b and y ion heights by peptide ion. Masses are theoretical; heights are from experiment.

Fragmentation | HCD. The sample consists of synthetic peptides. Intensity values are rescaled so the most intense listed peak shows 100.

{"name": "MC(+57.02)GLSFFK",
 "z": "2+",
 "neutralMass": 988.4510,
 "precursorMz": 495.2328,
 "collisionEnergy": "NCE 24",
 "peaks": [[698.387,100,"y6"],[858.418,64,"y7"],[292.078,34,"b2"],[429.713,18,"y7++"],[528.282,12,"y4"],[147.113,6,"y1"],[641.366,6,"y5"],[294.181,5,"y2"],[349.100,5,"b3"],[441.250,2,"y3"],[462.184,2,"b4"]]}

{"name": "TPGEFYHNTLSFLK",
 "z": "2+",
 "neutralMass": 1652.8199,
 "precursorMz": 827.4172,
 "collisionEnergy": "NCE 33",
 "peaks": [[776.893,100,"y13++"],[147.113,81,"y1"],[959.531,72,"y8"],[260.197,65,"y2"],[1122.594,50,"y9"],[822.472,49,"y7"],[385.172,46,"b4"],[494.297,46,"y4"],[728.367,36,"y12++"],[407.265,35,"y3"],[1269.663,34,"y10"],[256.129,31,"b3"],[524.230,31,"b9++"],[199.108,30,"b2"],[1455.727,28,"y12"],[624.288,26,"b11++"],[708.429,22,"y6"],[473.706,18,"b8++"],[607.381,16,"y5"],[532.240,15,"b5"],[635.335,15,"y10++"],[946.405,15,"b8"],[1247.569,15,"b11"],[480.269,14,"y8++"],[580.772,14,"b10++"],[1394.638,14,"b12"],[832.362,12,"b7"],[1047.453,12,"b9"],[1160.537,12,"b10"],[699.856,11,"y11++"],[561.801,9,"y9++"],[695.304,8,"b6"],[1398.705,8,"y11"],[1507.722,7,"b13"],[697.822,3,"b12++"],[754.364,3,"b13++"],[416.685,1,"b7++"]]}

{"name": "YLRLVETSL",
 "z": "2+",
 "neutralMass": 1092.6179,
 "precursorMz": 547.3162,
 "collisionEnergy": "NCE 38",
 "peaks": [[774.451,100,"b6"],[132.102,75,"y1"],[219.134,73,"y2"],[645.408,47,"b5"],[433.256,42,"b3"],[546.340,29,"b4"],[875.499,24,"b7"],[962.531,17,"b8"],[817.478,14,"y7"],[277.155,9,"b2"],[320.182,4,"y3"],[930.562,4,"y8"],[438.253,2,"b7++"],[323.208,1,"b5++"]]}

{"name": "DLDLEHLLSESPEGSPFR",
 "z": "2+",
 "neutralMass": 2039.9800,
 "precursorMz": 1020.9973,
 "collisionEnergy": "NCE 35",
 "peaks": [[344.145,100,"b3"],[723.331,69,"b6"],[1092.496,55,"y10"],[1205.580,46,"y11"],[836.415,40,"b7"],[876.421,37,"y8"],[563.294,36,"y5"],[229.118,33,"b2"],[789.389,29,"y7"],[728.365,25,"y13++"],[419.240,21,"y3"],[586.272,19,"b5"],[457.229,18,"b4"],[175.119,17,"y1"],[1005.464,16,"y9"],[949.499,14,"b8"],[1318.664,9,"y12"],[506.272,6,"y4"],[849.428,4,"y15++"],[692.336,3,"y6"],[792.886,3,"y14++"],[906.942,3,"y16++"],[1036.531,3,"b9"],[322.187,2,"y2"],[963.484,2,"y17++"],[1165.573,2,"b10"],[1252.606,1,"b11"]]}

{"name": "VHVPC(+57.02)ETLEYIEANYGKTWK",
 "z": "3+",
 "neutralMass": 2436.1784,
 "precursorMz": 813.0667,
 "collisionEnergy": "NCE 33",
 "peaks": [[237.135,100,"b2"],[336.203,65,"b3"],[1096.542,22,"y9"],[1065.503,21,"b9"],[967.500,20,"y8"],[619.356,15,"y5"],[782.420,12,"y6"],[147.113,11,"y1"],[896.462,11,"y7"],[434.240,10,"y3"],[1051.499,10,"y17++"],[1053.004,9,"b18++"],[1209.626,9,"y10"],[722.329,8,"b6"],[1228.567,8,"b10"],[333.192,7,"y2"],[533.255,7,"b9++"],[823.377,7,"b7"],[1501.732,6,"y12"],[1372.690,5,"y11"],[562.335,3,"y4"],[605.317,3,"y10++"],[936.461,3,"b8"]]}

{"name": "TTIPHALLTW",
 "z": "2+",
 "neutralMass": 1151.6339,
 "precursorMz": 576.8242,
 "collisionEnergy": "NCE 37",
 "peaks": [[205.097,100,"y1"],[306.145,80,"y2"],[419.235,67,"y7++"],[621.336,32,"b6"],[734.420,30,"b7"],[203.103,28,"b2"],[837.462,13,"y7"],[550.298,10,"b5"],[847.504,10,"b8"],[740.409,4,"y6"],[311.171,3,"b6++"],[948.551,3,"b9"],[950.546,3,"y8"],[316.187,2,"b3"],[367.713,2,"b7++"],[413.239,2,"b4"]]}